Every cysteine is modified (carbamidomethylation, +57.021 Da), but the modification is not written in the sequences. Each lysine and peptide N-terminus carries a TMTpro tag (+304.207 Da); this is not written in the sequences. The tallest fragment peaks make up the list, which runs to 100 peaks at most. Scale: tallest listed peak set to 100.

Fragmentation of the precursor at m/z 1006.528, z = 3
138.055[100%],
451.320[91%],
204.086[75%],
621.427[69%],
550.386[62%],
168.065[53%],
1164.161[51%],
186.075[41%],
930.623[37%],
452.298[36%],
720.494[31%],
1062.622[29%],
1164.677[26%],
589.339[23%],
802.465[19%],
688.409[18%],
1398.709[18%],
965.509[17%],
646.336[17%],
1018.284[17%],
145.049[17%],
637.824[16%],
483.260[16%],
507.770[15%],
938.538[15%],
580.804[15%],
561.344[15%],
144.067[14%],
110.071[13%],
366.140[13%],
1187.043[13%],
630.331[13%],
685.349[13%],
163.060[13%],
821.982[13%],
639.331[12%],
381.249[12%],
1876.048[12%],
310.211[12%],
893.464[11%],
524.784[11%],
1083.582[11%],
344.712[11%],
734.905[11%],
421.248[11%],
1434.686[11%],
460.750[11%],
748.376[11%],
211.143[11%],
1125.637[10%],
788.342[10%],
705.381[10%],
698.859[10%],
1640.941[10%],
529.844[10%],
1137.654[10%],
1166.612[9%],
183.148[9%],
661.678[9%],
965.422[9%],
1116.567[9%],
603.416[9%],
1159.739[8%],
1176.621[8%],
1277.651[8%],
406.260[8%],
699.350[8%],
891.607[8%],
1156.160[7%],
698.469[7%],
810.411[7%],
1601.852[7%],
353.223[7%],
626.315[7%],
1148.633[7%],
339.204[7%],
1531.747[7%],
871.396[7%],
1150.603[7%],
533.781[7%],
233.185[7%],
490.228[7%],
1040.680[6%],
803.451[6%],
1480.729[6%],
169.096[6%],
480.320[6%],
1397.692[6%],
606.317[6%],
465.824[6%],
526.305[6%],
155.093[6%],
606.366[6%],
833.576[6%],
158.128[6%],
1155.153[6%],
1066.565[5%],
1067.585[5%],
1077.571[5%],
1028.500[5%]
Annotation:
451.320,y_1
550.386,y_2
621.427,y_3
720.494,y_4
833.576,y_5
930.623,y_6
465.824,y_6^2
529.844,y_7^2
1159.739,y_8
589.339,b_2
688.409,b_3
344.712,b_3^2
802.465,b_4
965.509,b_5
483.260,b_5^2
1066.565,b_6
533.781,b_6^2
646.336,b_8^2
603.416,y_3-H2O
524.784,b_6-H2O^2
1176.621,b_7-H2O
637.824,b_8-NH3^2
561.344,a_2
138.055,oxonium HexNAc fragment
144.067,oxonium HexNAc fragment
168.065,oxonium HexNAc-2H2O
186.075,oxonium HexNAc-H2O
204.086,oxonium HexNAc
366.140,oxonium HexHexNAc
1062.622,Y0^2
1164.161,Y1^2
183.148,PL-CO internal
211.143,PL internal
310.211,PLV internal
339.204,QPL internal
381.249,PLVA internal
480.320,PLVAV internal
490.228,YTQP internal
110.071,imm. H
Top candidate: FHVN(HexNAc2Hex3)YTQPLVAVK selected as M+1, probability 0.90
Formula: C122[13C]14H216N22[15N]4O49 | Calculated mass: 3015.5561 Da | Protein match: Sodium/potassium-transporting ATPase subunit beta-2 (ATP1B2, P14415) | Residues: 235-247 | Residues whose order the peaks leave open: F1-H2

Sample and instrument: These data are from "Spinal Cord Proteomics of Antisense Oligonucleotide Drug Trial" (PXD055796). Taxon: Homo sapiens. The sample: run type: fraction series; material: spinal cord tissue; extract: high-pH reversed-phase peptide fraction; fraction: 24. Digestion of the proteins employed trypsin. Precursors were fragmented using HCD; instrument: Orbitrap Astral.